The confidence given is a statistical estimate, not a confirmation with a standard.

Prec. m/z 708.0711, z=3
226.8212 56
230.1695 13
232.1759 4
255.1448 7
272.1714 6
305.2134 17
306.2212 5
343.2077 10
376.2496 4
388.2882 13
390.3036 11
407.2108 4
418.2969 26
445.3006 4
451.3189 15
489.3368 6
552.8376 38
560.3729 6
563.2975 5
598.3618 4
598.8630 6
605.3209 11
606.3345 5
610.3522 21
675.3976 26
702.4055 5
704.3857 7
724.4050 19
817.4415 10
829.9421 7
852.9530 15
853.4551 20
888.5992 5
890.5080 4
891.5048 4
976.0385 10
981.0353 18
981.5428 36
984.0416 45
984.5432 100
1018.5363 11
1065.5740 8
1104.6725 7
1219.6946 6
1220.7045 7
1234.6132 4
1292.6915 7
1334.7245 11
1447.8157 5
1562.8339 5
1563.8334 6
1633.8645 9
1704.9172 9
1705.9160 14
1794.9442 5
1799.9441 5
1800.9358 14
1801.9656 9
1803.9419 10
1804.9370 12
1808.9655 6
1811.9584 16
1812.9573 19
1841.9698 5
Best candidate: (tmtpro)-IAADIDDSELK(tmtpro)APR
P(correct): 99%
PTMs: a TMTpro tag on the N-terminus and a TMTpro tag on K11
Chemical formula: C80[13C]14H158N20[15N]4O30
Precursor mass error: -0.6 ppm
Bond coverage: 10 of 13
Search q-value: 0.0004
Order not fixed by the main ion series: S8-E9, L10-K11, P13-R14
Identified fragments: y2-NH3 (255.14), y2 (272.17), whole tag (305.21), y3 (343.21), a1 (390.30), b1 (418.30), b2 (489.34), y7²⁺ (552.84), b3 (560.37), y8²⁺ (610.35), b4 (675.40), parent-NH3³⁺ (702.41), y10²⁺ (724.41), y12²⁺ (817.44), y13²⁺ (852.95), y13²⁺+i (853.46), y5 (888.60), b11²⁺ (890.51), b7 (1018.54), y7 (1104.67), y8 (1219.69), y8+i (1220.70), b9 (1234.61), y9 (1334.72), y10 (1447.82), y11 (1562.83), y11+i (1563.83), y12 (1633.86), y13 (1704.92), y13+i (1705.92)

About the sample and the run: Protein digestion was performed with trypsin. MS used: Orbitrap Fusion Lumos.